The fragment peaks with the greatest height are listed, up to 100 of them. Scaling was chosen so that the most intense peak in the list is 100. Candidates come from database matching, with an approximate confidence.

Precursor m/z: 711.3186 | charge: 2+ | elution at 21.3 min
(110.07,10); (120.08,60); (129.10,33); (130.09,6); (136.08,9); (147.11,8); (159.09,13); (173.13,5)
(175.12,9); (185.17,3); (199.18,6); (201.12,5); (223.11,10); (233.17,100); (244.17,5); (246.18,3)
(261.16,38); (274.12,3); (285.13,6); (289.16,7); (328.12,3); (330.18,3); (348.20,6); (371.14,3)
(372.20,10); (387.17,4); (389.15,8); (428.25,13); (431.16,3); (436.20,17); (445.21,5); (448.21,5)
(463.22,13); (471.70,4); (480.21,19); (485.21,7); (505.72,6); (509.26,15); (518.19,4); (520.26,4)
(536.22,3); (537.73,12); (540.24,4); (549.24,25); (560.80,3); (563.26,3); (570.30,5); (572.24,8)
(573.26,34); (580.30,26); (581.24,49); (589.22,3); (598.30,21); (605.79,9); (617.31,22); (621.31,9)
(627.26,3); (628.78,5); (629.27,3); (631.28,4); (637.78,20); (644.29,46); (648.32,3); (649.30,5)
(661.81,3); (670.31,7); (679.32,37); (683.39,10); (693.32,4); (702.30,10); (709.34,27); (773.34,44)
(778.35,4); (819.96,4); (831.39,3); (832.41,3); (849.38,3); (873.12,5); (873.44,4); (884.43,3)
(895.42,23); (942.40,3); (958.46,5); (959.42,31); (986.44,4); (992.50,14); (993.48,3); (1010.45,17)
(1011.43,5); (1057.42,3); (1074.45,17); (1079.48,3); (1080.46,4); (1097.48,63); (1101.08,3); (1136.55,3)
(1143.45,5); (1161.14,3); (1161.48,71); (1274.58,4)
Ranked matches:
* FLSDWEAHM[+15.9949]NR (almost certain)
Modified residues: oxidation on M9
Precursor error: +2.3 ppm
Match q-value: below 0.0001
Protein: Probable transaldolase (tal, Q6LXP1)
Protein positions: 205-215
Species: Methanococcus maripaludis
Observed mass: 1420.623 Da
Residues whose order the peaks leave open: none
Fragment annotation: imm. H (110.07), imm. F (120.08), imm. W (159.09), int LS-CO (173.13), y1 (175.12), int LS (201.12), a2 (233.17), b2 (261.16), y2 (289.16), b3 (348.20), int SDW-H2O (371.14), y3-CH4SO (372.20), y6²⁺ (387.17), int SDW (389.15), int DWE (431.16), y3 (436.20), b4-H2O (445.21), y7-CH4SO²⁺ (448.21), b4 (463.22), y7-NH3²⁺ (471.70), y7²⁺ (480.21), y8-CH4SO²⁺ (505.72), y4-CH4SO (509.26), int SDWE (518.19), y8²⁺ (537.73), y9-CH4SO²⁺ (549.24), y9-H2O²⁺ (572.24), y4 (573.26), y5-CH4SO (580.30), y9²⁺ (581.24), y10-CH4SO²⁺ (605.79), a5 (621.31), y5-NH3 (627.26), y10-H2O²⁺ (628.78), y10-NH3²⁺ (629.27), b5-H2O (631.28), y10²⁺ (637.78), y5 (644.29), b5 (649.30), p-CH4SO²⁺ (679.32), y6-CH4SO (709.34), y6 (773.34), b6 (778.35), b7 (849.38), y7-CH4SO (895.42), y7-NH3 (942.40), y7 (959.42), b8 (986.44), y8-CH4SO (1010.45), y8-NH3 (1057.42), y8 (1074.45), y9-CH4SO (1097.48), y9 (1161.48)

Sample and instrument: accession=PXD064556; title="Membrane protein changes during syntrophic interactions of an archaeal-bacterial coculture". Organisms in this study: Nitratidesulfovibrio vulgaris str. Hildenborough and Methanococcus maripaludis S2. The sample: treatment: monoculture; material: whole cells; medium: CCMA medium, anaerobic, 37 °C; time: stationary phase. Proteins were cut into peptides with trypsin. The instrument was Orbitrap Exploris 480, and the fragmentation method was HCD.